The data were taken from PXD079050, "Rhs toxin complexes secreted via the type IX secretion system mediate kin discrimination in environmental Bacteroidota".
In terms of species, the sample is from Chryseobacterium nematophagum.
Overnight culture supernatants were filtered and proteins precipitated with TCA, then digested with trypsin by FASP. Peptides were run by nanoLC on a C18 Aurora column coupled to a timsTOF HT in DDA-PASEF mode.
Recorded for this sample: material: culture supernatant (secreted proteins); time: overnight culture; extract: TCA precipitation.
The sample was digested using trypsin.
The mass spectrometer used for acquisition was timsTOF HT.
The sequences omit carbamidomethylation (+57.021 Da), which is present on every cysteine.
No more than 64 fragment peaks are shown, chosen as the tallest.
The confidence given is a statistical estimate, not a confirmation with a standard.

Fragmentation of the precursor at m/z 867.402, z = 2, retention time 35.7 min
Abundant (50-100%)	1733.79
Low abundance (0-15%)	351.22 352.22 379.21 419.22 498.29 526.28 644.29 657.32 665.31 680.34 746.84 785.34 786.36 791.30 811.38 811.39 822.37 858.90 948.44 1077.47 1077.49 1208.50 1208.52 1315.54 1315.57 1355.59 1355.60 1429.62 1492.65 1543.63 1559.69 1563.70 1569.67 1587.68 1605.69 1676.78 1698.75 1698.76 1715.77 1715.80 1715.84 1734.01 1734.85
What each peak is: 419.22 -> y4, 680.34 -> y6, 811.38 -> y7, 948.44 -> y8, 1077.49 -> y9, 1208.52 -> y10, 1355.59 -> y11, 1492.65 -> y12, 1563.70 -> y13, 1676.78 -> y14, 379.21 -> b4, 526.28 -> b5, 657.32 -> b6, 786.36 -> b7, 1315.57 -> b11, 1429.62 -> b12, 1587.68 -> b14, 1569.67 -> b14-H2O, 785.34 -> b14-H2O 2+, 351.22 -> a4, 498.29 -> a5, 1559.69 -> a14, 858.90 -> precursor-NH3 2+, 1733.79 -> precursor
Interpretation: GLAHFMEHMNFNGTK
Est. probability: 99%
Share of listed intensity explained: 75% | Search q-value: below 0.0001 | Precursor neutral mass: 1732.789 Da | Order not fixed by the main ion series: N10-F11, G13-T14